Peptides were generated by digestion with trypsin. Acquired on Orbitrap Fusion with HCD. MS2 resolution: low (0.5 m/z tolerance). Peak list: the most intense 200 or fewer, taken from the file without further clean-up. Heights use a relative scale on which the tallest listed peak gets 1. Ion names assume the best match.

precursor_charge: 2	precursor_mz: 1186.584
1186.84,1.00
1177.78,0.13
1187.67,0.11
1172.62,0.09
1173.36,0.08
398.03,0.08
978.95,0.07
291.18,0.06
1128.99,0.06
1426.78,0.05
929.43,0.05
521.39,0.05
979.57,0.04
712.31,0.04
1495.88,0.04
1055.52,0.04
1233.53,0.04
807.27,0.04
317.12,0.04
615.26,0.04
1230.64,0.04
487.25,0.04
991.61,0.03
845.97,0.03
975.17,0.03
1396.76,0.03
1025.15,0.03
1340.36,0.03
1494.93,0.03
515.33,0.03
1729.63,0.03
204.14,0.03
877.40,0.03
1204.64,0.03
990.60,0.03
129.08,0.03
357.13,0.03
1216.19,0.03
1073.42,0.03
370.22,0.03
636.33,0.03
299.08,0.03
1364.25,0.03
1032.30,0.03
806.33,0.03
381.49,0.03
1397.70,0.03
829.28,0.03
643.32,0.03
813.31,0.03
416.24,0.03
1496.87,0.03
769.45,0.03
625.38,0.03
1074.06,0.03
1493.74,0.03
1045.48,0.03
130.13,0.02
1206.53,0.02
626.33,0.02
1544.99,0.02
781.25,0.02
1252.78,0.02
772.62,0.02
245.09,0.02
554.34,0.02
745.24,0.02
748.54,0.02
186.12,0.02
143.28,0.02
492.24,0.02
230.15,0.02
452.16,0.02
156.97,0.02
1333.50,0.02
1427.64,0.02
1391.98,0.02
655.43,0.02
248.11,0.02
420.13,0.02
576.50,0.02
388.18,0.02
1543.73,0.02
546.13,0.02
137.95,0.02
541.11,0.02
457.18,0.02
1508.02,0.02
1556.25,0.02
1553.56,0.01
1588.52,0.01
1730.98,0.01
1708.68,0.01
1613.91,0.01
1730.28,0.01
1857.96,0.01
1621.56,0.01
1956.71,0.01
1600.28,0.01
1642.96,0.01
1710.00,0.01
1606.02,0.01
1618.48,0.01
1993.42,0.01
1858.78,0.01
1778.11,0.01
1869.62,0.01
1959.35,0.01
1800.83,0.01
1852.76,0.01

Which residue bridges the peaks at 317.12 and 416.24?
It works out to 99.12, which fits valine (V) (residue mass 99.07).

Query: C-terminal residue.
Residue: lysine (K).

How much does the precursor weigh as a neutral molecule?
The expression (m/z − 1.00728) × 2 evaluates to 2371.153 Da.

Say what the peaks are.
291.18 = y3 +GSK, 420.13 = y4 +E, 521.39 = y5 +T, 636.33 = y6 +D, 806.33 = y8 +GL, 877.40 = y9 +A, 990.60 = y10 +I, 1233.53 = y12 +KD, 1396.76 = y13 +Y, 1543.73 = y14 +F, 772.62 = y14^2, 1642.96 = y15 +V, 1729.63 = y16 +S, 1800.83 = y17 +A, 1857.96 = y18 +G, 929.43 = y18^2, 978.95 = y19^2 +V, 1128.99 = y23^2, 230.15 = b3 +DGG, 317.12 = b4 +S, 416.24 = b5 +V, 515.33 = b6 +V, 643.32 = b8 +GA, 829.28 = b10 +SV, 1495.88 = b15, 748.54 = b15^2, 129.08 = y1-18, 299.08 = b4-18, 398.03 = b5-18, 554.34 = b7-18, 625.38 = b8-18, 712.31 = b9-18, 1606.02 = b17-18, 388.18 = a5, 487.25 = a6, 615.26 = a8, 1177.78 = precursor-18^2, 1397.70 = y13 iso1, 1496.87 = b15 iso1, 1858.78 = y18 iso1

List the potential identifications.
DGGSVVGASVFYKDIAGLDTEGSK
How sure: 0.99

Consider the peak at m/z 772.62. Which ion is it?
The m/z 772.62 peak is y14^2, meaning the last 14 residues (FYKDIAGLDTEGSK), charge 2+.

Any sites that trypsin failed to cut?
Missed after K13; count 1.